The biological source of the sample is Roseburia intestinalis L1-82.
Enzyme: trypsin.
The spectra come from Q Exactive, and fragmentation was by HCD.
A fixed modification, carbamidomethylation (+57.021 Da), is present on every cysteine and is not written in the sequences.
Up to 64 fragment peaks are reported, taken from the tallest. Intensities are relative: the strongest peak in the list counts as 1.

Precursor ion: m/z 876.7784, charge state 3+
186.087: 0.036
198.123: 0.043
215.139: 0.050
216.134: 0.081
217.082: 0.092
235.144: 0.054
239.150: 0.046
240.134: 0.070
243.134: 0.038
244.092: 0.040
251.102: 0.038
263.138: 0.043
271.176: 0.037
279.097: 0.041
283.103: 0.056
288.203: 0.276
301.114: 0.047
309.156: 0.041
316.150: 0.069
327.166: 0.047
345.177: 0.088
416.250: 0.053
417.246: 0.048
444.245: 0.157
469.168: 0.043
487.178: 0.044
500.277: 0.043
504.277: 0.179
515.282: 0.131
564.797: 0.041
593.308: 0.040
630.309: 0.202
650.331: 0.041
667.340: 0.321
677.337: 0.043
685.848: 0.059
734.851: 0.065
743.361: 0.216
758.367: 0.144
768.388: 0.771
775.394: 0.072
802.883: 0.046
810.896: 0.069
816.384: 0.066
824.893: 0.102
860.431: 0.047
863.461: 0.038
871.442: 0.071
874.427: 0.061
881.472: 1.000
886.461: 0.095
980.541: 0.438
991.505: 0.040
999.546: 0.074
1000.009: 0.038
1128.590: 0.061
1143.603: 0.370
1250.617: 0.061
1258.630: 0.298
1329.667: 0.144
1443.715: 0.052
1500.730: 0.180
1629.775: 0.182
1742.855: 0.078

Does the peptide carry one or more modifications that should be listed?
No, there is none to report.

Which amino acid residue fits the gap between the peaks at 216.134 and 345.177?
Here the gap is 129.043, a match for glutamate (E) with its residue mass of 129.043.

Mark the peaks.
288.203 -> y2 +IR; 417.246 -> y3 +E; 504.277 -> y4 +S; 667.340 -> y5 +Y; 768.388 -> y6 +T; 881.472 -> y7 +L; 980.541 -> y8 +V; 1143.603 -> y9 +Y; 1258.630 -> y10 +D; 1329.667 -> y11 +A; 1443.715 -> y12 +N; 1500.730 -> y13 +G; 1629.775 -> y14 +E; 1742.855 -> y15 +I; 1000.009 -> y17++ +QK; 1250.617 -> y22++; 216.134 -> b2 +KS; 345.177 -> b3 +E; 444.245 -> b4 +V; 515.282 -> b5 +A; 630.309 -> b6 +D; 758.367 -> b7 +Q; 886.461 -> b8 +K; 999.546 -> b9 +I; 500.277 -> b9++; 1128.590 -> b10 +E; 564.797 -> b10++; 593.308 -> b11++ +G; 650.331 -> b12++ +N; 685.848 -> b13++ +A; 743.361 -> b14++ +D; 824.893 -> b15++ +Y; 874.427 -> b16++ +V; 271.176 -> y2-NH3; 863.461 -> y7-H2O; 991.505 -> y17-NH3++; 198.123 -> b2-H2O; 327.166 -> b3-H2O; 677.337 -> b13-NH3++; 734.851 -> b14-NH3++; 816.384 -> b15-NH3++; 416.250 -> a4; 186.087 -> internal NA; 215.139 -> internal LT; 217.082 -> internal SE; 235.144 -> internal YV-CO; 243.134 -> internal IE; 244.092 -> internal DQ; 251.102 -> internal YS; 263.138 -> internal YV; 279.097 -> internal DY; 283.103 -> internal EGN-H2O; 301.114 -> internal EGN; 316.150 -> internal SEV

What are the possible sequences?
KSEVADQKIEGNADYVLTYSEIR (confidence 99%)

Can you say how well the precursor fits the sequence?
The mass error is +2.1 ppm, as the calculated m/z is 876.7766.

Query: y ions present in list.
y2, y3, y4, y5, y6, y7, y8, y9, y10, y11, y12, y13, y14, y15, y17 and y22.

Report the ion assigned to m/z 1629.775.
Peak m/z 1629.775 -> y14: the last 14 residues (EGNADYVLTYSEIR), charge 1+.